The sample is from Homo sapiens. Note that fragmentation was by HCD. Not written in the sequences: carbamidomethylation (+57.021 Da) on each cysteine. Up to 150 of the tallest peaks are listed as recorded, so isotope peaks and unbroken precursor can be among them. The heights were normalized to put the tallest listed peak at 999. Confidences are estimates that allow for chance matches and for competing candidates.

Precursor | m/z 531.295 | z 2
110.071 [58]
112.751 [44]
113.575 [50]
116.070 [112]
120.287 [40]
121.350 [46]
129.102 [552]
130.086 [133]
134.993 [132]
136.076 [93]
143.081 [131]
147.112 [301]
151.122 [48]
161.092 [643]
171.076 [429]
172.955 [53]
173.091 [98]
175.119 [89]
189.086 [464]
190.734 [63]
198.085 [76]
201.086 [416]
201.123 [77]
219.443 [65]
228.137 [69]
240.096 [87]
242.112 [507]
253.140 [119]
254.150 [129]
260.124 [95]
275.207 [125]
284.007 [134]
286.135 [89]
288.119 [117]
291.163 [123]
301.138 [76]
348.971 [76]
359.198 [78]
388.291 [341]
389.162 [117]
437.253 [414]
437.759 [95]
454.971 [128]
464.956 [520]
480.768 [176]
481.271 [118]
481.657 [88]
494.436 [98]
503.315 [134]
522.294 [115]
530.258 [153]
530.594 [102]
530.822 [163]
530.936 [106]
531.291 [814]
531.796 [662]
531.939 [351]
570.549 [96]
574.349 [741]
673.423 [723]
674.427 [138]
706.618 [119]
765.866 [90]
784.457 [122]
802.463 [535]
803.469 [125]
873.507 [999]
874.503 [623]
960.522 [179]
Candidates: {"TSAEVADLKK": "99%"}
PTMs: none
Elemental formula: C45H80N12O17
Matched intensity: 73%
Bond coverage: 9 of 9
From protein: Protein canopy homolog 3 (CNPY3, Q9BT09)
Location: 155-164
Organism: Homo sapiens
Precursor neutral mass: 1060.575 Da
Order not fixed by the main ion series: none
Identified fragments:
| m/z | ion |
|---|---|
| 147.112 | y1 |
| 275.207 | y2 |
| 388.291 | y3 |
| 503.315 | y4 |
| 574.349 | y5 |
| 673.423 | y6 |
| 802.463 | y7 |
| 873.507 | y8 |
| 437.253 | y8²⁺ |
| 960.522 | y9 |
| 480.768 | y9²⁺ |
| 189.086 | b2 |
| 260.124 | b3 |
| 389.162 | b4 |
| 129.102 | y1-H2O |
| 130.086 | y1-NH3 |
| 784.457 | y7-H2O |
| 171.076 | b2-H2O |
| 242.112 | b3-H2O |
| 161.092 | a2 |
| 522.294 | p-H2O²⁺ |
| 531.291 | p²⁺ |
| 173.091 | internal AE-CO |
| 201.086 | internal AE |
| 288.119 | internal SAE |
| 437.759 | y8²⁺ isotope |
| 481.271 | y9²⁺ isotope |
| 531.796 | p²⁺ isotope |
| 674.427 | y6 isotope |
| 803.469 | y7 isotope |
| 874.503 | y8 isotope |